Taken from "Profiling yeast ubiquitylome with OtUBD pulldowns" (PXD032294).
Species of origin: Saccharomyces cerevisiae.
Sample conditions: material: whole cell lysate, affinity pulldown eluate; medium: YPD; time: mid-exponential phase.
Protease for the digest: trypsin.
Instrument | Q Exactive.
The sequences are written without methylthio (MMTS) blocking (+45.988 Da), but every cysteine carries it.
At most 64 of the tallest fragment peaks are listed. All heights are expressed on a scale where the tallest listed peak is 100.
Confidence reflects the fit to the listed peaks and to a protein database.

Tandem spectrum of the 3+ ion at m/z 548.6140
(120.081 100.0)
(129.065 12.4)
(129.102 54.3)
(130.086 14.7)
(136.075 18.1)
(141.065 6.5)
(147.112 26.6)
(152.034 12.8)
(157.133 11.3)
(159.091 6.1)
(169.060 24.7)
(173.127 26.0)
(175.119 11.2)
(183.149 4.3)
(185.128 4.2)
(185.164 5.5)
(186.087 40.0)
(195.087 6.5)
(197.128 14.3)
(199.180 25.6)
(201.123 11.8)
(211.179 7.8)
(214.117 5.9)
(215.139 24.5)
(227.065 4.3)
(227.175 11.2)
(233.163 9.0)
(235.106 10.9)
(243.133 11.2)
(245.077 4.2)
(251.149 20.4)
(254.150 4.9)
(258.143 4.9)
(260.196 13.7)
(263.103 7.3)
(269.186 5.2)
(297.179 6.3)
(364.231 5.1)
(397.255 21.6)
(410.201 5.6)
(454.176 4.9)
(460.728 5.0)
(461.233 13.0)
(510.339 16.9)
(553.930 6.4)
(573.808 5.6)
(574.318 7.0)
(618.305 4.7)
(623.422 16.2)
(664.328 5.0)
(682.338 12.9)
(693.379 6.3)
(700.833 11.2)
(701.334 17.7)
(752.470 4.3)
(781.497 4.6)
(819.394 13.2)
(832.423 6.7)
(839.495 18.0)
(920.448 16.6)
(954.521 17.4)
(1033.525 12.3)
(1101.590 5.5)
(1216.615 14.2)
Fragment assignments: y1 +K at 147.112, y2 +L at 260.196, y3 +H at 397.255, y4 +I at 510.339, y5 +L at 623.422, y6 +E at 752.470, y7 +S at 839.495, y8 +D at 954.521, y9 +F at 1101.590, y10 +D at 1216.615, b2 +GQ at 186.087, y1-18 at 129.102, y1-17 at 130.086, y11-18^2 at 664.328, b2-17 at 169.060, b4-18 at 410.201, int(LIH) at 364.231, immonium F at 120.081
Interpretation: GQLEDFDSELIHLK
Match probability: 0.99
Intensity explained: 47%
Bond coverage: 11 of 13
Protein: Structural maintenance of chromosomes protein 3 (SMC3, P47037)
Position in protein: 456-469
Species: Saccharomyces cerevisiae
Apparently also in the isolation window: ALKEFEGGVIIITHSAEFTK/4 at m/z 548.30, with b2 at 185.128, y6 at 682.338, y7 at 819.394, b8 at 832.423, y8 at 920.448, y9 at 1033.525